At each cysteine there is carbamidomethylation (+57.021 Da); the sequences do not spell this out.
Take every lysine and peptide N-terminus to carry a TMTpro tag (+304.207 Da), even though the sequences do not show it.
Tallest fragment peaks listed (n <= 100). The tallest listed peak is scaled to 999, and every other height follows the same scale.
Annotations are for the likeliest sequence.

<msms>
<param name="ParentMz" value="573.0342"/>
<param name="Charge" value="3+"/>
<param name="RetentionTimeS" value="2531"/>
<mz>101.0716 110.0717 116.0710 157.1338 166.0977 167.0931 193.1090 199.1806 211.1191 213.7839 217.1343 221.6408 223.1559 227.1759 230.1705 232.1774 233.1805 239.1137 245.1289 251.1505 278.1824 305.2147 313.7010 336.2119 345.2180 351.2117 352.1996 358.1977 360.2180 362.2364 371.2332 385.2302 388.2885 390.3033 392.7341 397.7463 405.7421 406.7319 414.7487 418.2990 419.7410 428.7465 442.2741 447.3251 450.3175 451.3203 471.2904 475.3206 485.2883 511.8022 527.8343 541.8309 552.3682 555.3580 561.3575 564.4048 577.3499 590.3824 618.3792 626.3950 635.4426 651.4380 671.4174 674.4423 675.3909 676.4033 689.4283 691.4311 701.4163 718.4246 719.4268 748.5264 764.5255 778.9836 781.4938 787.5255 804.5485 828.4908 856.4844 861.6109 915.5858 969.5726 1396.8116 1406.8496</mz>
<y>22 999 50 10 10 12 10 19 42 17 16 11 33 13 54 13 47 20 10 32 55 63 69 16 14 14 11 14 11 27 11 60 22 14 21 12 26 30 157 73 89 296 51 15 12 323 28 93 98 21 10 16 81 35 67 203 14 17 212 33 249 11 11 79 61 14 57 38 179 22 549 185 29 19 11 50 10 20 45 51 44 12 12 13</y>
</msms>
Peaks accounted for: {"y1": 451.3203, "y2": 564.4048, "y3": 635.4426, "y4": 748.5264, "y5": 861.6109, "b1": 362.2364, "b2": 475.3206, "b3": 618.3792, "b4": 719.4268, "b5": 856.4844, "b5++": 428.7465, "b6": 969.5726, "b6++": 485.2883, "b7++": 541.8309, "b8++": 577.3499, "b4-H2O": 701.4163, "b5-H2O++": 419.7410, "a2": 447.3251, "a3": 590.3824, "a4": 691.4311, "a5": 828.4908, "internal LI-CO": 199.1806, "internal TH-CO": 211.1191, "internal HL-CO": 223.1559, "internal LI": 227.1759, "internal TH": 239.1137, "internal HL": 251.1505, "internal THL": 352.1996, "internal LE(me)T": 358.1977, "immonium H": 110.0717, "tag ion": 305.2147}
Matches:
1. GLE(me)THLIALK (prob. 90%)
Precursor error: +0.7 ppm
Cleavages seen: 9 of 9
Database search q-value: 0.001
Protein's organism: Homo sapiens
Order taken from the database: none

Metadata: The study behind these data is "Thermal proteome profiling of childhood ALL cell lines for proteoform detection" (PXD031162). The specimen is from Homo sapiens. Peptides were produced with trypsin as the protease. Fragment spectra were generated by HCD and measured on Q Exactive HF.